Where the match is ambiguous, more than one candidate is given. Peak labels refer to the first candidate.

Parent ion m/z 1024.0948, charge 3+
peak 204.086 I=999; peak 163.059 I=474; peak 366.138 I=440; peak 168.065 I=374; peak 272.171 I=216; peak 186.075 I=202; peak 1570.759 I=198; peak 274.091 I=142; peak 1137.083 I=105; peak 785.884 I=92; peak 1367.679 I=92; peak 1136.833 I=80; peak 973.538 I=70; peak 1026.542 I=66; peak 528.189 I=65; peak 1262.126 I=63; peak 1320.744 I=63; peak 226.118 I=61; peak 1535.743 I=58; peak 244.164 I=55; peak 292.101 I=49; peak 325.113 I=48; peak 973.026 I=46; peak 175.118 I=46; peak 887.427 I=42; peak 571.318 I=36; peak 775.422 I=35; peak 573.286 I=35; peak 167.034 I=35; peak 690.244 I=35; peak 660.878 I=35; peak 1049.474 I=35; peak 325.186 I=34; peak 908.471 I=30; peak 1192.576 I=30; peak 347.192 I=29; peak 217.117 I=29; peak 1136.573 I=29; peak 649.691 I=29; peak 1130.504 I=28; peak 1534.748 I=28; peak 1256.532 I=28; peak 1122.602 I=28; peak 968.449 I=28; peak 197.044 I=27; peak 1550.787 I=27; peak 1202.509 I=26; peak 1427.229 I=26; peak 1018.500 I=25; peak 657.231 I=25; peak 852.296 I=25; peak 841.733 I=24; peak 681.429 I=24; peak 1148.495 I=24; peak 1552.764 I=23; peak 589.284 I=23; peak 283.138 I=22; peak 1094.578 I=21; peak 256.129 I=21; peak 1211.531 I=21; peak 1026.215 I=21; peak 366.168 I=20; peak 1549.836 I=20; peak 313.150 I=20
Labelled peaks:
347.192: y3 +AEK
908.471: y8
1122.602: y10 +TL
589.284: b5-H2O
168.065: ox HexNAc-2H2O
186.075: ox HexNAc-H2O
204.086: ox HexNAc
366.138: ox HexHexNAc
528.189: ox Hex2HexNAc
785.884: Y1^2
887.427: Y2^2
968.449: Y3^2
1049.474: Y4^2
1130.504: Y5^2
1367.679: Y0
1570.759: Y1
Sequence: NMTLFSDLVAEK plus an N-glycan near 1703 Da; its composition is open
Confidence in the match: fairly confident, 90%

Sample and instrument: Peptides were generated by digestion with trypsin. Fragment ions were generated by HCD.